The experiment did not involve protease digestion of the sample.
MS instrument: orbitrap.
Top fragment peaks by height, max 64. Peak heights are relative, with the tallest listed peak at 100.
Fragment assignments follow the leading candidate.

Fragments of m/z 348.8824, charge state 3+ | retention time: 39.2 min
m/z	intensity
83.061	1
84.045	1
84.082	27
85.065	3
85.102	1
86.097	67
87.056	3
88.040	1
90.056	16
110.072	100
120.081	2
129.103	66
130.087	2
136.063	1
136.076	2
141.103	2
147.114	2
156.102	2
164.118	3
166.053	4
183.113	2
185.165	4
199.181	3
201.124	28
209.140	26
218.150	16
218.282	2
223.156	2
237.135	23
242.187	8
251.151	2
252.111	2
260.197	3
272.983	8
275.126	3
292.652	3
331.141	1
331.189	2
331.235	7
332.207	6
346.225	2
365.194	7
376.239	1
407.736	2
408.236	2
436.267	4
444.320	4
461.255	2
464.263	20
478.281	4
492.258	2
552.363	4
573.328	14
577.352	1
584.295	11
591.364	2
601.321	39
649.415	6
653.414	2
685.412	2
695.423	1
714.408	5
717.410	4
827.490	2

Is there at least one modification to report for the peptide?
No, nothing to report.

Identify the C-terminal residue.
The residue is alanine (A).

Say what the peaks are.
{"90.06": "y1 +A", "218.15": "y2 +K", "331.24": "y3 +L", "444.32": "y4 +I", "695.42": "y6 +NH", "237.14": "b2 +HV", "464.26": "b4 +IN", "601.32": "b5 +H", "714.41": "b6 +I", "827.49": "b7 +L", "201.12": "y2-NH3", "332.21": "b3-H2O", "584.30": "b5-NH3", "292.65": "b5-NH3++", "209.14": "a2", "436.27": "a4", "573.33": "a5", "223.16": "internal HI-CO", "242.19": "internal LK", "251.15": "internal HI", "252.11": "internal NH", "365.19": "internal INH", "478.28": "internal INHI", "84.08": "Imm-K-NH3", "86.10": "Imm-L/I", "87.06": "Imm-N", "110.07": "Imm-H"}

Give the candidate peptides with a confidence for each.
HVINHILKA
How sure: 99%

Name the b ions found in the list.
b2, b4, b5, b6 and b7.

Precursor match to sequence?
Computed m/z 348.8819, giving +1.3 ppm error.